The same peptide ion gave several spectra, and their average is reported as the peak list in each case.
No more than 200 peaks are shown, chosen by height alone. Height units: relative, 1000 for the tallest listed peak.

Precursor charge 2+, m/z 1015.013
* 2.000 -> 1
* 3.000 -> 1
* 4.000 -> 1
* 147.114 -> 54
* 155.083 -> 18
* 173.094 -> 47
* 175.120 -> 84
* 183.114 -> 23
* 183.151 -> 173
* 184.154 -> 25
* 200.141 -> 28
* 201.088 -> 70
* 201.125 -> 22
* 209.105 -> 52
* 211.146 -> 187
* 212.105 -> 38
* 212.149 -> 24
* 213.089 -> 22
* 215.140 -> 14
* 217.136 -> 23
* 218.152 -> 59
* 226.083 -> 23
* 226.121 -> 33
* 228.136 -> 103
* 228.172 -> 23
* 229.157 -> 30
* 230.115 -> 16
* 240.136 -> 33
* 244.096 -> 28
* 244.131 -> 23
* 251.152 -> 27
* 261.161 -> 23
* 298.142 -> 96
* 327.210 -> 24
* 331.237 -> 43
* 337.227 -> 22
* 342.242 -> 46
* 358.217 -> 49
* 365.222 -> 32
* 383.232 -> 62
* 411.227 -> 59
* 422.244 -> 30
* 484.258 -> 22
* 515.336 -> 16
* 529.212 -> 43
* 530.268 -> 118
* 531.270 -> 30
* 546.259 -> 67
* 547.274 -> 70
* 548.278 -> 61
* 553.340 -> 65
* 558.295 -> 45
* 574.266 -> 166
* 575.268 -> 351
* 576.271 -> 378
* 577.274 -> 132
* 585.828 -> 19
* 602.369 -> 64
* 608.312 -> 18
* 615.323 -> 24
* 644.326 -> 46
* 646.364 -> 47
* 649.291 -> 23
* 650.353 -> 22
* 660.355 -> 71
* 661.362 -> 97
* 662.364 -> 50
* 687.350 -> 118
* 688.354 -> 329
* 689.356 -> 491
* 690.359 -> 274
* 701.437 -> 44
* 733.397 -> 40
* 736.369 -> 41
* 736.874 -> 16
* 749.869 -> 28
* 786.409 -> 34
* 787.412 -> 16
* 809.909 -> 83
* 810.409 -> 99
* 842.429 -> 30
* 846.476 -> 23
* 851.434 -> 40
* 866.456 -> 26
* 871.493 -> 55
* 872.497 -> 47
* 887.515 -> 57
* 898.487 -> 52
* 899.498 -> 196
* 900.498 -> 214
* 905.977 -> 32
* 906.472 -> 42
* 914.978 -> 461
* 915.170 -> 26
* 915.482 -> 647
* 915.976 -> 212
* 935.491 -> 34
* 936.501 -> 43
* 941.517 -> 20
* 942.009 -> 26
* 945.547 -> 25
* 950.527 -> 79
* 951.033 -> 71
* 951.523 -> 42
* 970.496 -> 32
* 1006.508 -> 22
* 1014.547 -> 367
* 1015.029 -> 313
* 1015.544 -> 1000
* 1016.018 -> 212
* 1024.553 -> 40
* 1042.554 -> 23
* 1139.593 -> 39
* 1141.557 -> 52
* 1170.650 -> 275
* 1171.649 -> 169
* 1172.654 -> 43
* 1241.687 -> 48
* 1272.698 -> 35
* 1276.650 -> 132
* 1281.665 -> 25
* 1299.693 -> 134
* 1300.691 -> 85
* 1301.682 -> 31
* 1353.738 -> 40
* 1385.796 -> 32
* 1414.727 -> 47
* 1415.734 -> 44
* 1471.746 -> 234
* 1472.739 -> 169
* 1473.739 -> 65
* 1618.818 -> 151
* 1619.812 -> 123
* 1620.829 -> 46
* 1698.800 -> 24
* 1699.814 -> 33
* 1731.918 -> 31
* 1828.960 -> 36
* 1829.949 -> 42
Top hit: AEPLFGDEPWWVRDLAK
Confidence: almost certain, 99%
Could also be: -
Modifications: none; Theoretical neutral mass: 2028.0105 Da; Intensity explained: 40%; Cleavages seen: 13 of 16; From protein: Selenocysteine-specific elongation factor (selB, P14081); Organism: Escherichia coli
Peak assignments: y(1) = 147.11 | y(2) = 218.15 | y(3) = 331.24 | y(5) = 602.37 | y(6) = 701.44 | y(7) = 887.52 | y(9) = 1170.65 | y(9)²⁺ = 585.83 | y(10) = 1299.69 | y(10)²⁺ = 650.35 | y(11) = 1414.73 | y(12) = 1471.75 | y(12)²⁺ = 736.37 | y(13) = 1618.82 | y(13)²⁺ = 809.91 | y(14) = 1731.92 | y(14)²⁺ = 866.46 | y(15) = 1828.96 | y(15)²⁺ = 914.98 | b(2) = 201.09 | b(3) = 298.14 | b(4) = 411.23 | b(5) = 558.30 | b(6) = 615.32 | b(14) = 1698.80 | y(2)-H2O = 200.14 | y(2)-NH3 = 201.13 | y(15)-H2O²⁺ = 905.98 | y(16)-H2O²⁺ = 970.50 | a(2) = 173.09 | a(4) = 383.23 | precursor-NH3²⁺ = 1006.51 | precursor²⁺ = 1015.03 | internal PLF = 358.22 | internal PLFGD = 530.27 | internal PLFGD+i = 531.27 | y(12)²⁺+i = 736.87 | y(13)²⁺+i = 810.41 | y(15)-H2O²⁺+i = 906.47 | y(15)²⁺+i = 915.48 | y(15)²⁺+2i = 915.98 | y(9)+i = 1171.65 | y(9)+2i = 1172.65 | y(10)+i = 1300.69 | y(10)+2i = 1301.68 | y(11)+i = 1415.73 | y(12)+i = 1472.74 | y(12)+2i = 1473.74 | y(13)+i = 1619.81 | y(13)+2i = 1620.83 | b(14)+i = 1699.81 | y(15)+i = 1829.95

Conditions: The sample comes from Escherichia coli. Fragmentation: HCD.